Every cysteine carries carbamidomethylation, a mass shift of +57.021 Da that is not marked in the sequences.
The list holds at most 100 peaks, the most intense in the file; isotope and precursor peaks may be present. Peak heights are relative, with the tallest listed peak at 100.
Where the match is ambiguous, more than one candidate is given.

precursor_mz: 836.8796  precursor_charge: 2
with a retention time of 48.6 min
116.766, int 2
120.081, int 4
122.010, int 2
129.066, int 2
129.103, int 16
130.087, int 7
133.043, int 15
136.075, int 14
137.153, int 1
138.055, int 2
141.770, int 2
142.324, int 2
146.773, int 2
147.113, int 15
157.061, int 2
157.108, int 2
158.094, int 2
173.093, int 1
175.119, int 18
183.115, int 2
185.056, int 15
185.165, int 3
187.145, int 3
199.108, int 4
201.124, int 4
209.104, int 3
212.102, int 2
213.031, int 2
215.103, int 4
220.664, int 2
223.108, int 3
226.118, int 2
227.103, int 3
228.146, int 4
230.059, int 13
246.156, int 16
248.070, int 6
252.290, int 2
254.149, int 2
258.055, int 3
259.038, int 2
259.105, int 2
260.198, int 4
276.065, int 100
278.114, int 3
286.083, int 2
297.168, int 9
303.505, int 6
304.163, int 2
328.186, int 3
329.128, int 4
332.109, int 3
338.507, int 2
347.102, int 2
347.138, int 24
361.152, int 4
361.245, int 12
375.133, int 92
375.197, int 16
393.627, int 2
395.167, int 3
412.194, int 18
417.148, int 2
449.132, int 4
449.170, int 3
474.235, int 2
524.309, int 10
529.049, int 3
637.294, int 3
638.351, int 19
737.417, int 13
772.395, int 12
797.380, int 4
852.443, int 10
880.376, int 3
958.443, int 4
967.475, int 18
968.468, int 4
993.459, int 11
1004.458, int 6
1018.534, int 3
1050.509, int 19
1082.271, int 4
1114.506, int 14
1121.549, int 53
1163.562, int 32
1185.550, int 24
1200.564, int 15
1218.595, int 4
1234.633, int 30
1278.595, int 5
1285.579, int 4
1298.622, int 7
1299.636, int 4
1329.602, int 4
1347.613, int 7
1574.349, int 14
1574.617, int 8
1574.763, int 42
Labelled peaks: 129.103 (y1-18) | 130.087 (y1-17) | 133.043 (a1) | 136.075 (imm Y) | 147.113 (y1) | 215.103 (internal-DV) | 248.070 (a2) | 258.055 (b2-18) | 260.198 (y2) | 276.065 (b2) | 278.114 (internal-NY) | 328.186 (internal-DVL) | 347.138 (a3) | 361.245 (y3) | 375.133 (b3) | 449.132 (internal-AM[+15.9949]DD) | 524.309 (y4) | 638.351 (y5) | 737.417 (y6) | 852.443 (y7) | 967.475 (y8) | 1050.509 (y9-64) | 1114.506 (y9) | 1121.549 (y10-64) | 1185.550 (y10) | 1234.633 (y11-64) | 1298.622 (y11) | 1299.636 (y11 13C)
Potential peptides:
* CDVLAM[+15.9949]DDVNYTIK: 99%
PTMs: oxidation on M6
Cleavages seen: 12 of 13
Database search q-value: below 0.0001
Measured neutral mass: 1671.745 Da
Residues whose order the peaks leave open: C1-D2

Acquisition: Species sampled: Schistosoma mansoni. The sample: material: esophageal fragment; time: adult, 45 days after mouse infection. Digestion enzyme: trypsin.